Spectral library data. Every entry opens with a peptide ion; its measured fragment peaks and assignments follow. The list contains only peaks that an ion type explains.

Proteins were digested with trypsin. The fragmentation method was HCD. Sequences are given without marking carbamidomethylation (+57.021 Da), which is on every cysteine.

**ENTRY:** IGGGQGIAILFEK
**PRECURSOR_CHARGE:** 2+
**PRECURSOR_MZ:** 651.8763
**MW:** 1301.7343
        Mass         Int.          Ion
======================================
     101.072           36       imm. Q
     102.056           61       imm. E
     120.081          100       imm. F
     129.103           69       y1-H2O
     130.086           35       y1-NH3
     143.118           33           a2
     147.113           60           y1
     171.113           48           b2
     172.072           16     int(GGG)
     228.134           25           b3
     242.149           28     int(GIA)
     243.109           15     int(GGQ)
     258.143           29       y2-H2O
     276.156           23           y2
     300.131           33    int(GGGQ)
     423.224           48           y3
     536.304           45           y4
     649.391           17           y5
     720.426           47           y6
     890.537           49           y8
    1189.661           36          y12
END
Certainty: near certain, 99%

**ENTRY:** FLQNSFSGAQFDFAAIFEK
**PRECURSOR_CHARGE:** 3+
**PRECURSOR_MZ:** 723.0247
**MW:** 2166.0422
        Mass         Int.          Ion
======================================
     191.119           10   int(FA-CO)
     200.104           13      int(AQ)
     216.097           13     int(SGA)
     219.114           16      int(FA)
     233.165           45           a2
     235.107           32      int(SF)
     242.150            9      int(LQ)
     243.110           14      int(QN)
     256.167           10     int(AAI)
     257.125            9     int(GAQ)
     258.145           25       y2-H2O
     259.108            9  int(FE-H2O)
     261.159           25           b2
     263.103           34      int(FD)
     276.157           26           y2
     277.118           18      int(FE)
     290.151           14     int(FAA)
     312.129            9 int(QNS-H2O)
     330.142           10     int(QNS)
     331.140            9 int(NSF-H2O)
     334.141           31     int(DFA)
     349.152           12     int(NSF)
     389.222           20           b3
     391.163           11     int(QFD)
     405.175           38    int(DFAA)
     423.224          100           y3
     481.209            9    int(FDFA)
     503.264            9           b4
     536.312           43           y4
     572.280           11       b5-H2O
     590.295           19           b5
     607.345           46           y5
     678.383           53           y6
     720.336            9       b6-NH3
     825.454           52           y7
     864.384            9       b8-NH3
     881.414            8           b8
     940.476           64           y8
    1063.501            8      b10-NH3
    1087.545           55           y9
    1198.582           16      y10-NH3
    1215.601           10          y10
END
Certainty: near certain, 99%

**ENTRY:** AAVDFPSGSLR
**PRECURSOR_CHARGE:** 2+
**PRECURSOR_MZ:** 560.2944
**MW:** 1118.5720
        Mass         Int.          Ion
======================================
      86.097          100     imm. L/I
     115.087           21           a2
     120.081           63       imm. F
     143.082           26           b2
     175.119           21           y1
     242.151           10           b3
     286.139            6     int(AVD)
     308.674           10         y6²⁺
     357.178            9           b4
     519.291            6           y5
     616.342           67           y6
     763.410           27           y7
     878.436           28           y8
END
Certainty: near certain, 99%

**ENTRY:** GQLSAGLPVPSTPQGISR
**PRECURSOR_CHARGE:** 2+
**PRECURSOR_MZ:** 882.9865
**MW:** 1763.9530
        Mass         Int.          Ion
======================================
     158.093            3           a2
     169.134            6   int(PV-CO)
     173.128            3   int(LS-CO)
     175.119            6           y1
     186.088           18           b2
     197.129            4      int(PV)
     201.124            2      int(LS)
     242.150            6      int(QL)
     258.144            3     int(GIS)
     262.153            3           y2
     299.172            7           b3
     311.172            4 int(QLS-H2O)
     329.182            4     int(QLS)
     367.234            4    int(GLPV)
     368.194            5       b4-H2O
     471.753            4         y9²⁺
     496.252            6       b6-H2O
     514.262            3           b6
     609.335            6       b7-H2O
     610.322            4       b7-NH3
     627.346            7           b7
     657.369           10           y6
     942.499           36           y9
    1138.622          100          y11
    1308.722           11          y13
    1379.772            6          y14
END
Certainty: near certain, 99%